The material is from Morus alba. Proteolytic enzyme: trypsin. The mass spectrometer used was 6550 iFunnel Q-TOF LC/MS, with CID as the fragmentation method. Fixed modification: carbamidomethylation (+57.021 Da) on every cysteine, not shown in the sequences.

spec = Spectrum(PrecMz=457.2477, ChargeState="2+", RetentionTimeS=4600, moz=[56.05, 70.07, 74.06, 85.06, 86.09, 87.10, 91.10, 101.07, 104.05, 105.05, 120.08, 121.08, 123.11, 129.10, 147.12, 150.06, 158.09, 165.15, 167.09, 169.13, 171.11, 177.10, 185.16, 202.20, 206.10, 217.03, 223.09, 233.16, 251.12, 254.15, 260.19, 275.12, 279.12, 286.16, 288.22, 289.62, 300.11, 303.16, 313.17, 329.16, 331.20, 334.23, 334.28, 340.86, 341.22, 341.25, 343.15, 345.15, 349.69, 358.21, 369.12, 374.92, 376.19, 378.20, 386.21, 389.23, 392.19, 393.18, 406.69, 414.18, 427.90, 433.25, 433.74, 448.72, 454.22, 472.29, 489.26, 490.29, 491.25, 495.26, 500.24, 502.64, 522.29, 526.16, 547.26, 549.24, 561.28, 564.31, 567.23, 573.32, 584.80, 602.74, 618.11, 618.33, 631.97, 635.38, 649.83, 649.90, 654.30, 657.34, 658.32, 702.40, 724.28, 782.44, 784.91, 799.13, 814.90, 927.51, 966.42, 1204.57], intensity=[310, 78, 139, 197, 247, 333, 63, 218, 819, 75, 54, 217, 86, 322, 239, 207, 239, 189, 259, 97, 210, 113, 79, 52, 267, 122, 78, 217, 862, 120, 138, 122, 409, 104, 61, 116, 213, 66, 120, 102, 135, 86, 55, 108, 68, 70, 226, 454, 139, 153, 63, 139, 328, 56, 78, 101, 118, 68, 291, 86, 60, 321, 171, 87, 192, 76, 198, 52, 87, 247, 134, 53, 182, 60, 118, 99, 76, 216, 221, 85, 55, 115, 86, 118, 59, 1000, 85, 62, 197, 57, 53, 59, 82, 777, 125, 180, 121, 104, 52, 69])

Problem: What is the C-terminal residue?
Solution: K = lysine.

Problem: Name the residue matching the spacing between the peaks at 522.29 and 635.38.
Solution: The residue matching the gap of 113.09 is leucine or isoleucine (L/I), residue mass 113.08.

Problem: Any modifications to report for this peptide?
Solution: No, none.

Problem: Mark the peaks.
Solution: 635.38 (y5) | 251.12 (a2) | 104.05 (immonium M) | 782.44 (y6) | 279.12 (b2) | 376.19 (int FID) | 129.10 (y1-H2O) | 86.09 (immonium L/I) | 654.30 (b5) | 522.29 (y4) | 260.19 (y2) | 120.08 (immonium F)

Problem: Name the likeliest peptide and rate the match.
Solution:
  MFIDFLK, 0.90

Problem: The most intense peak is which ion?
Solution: At m/z 635.38: y5, corresponding to the last 5 residues (IDFLK), charge 1+.

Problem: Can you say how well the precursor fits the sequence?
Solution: The expected m/z is 457.2462, making the error +3.2 ppm.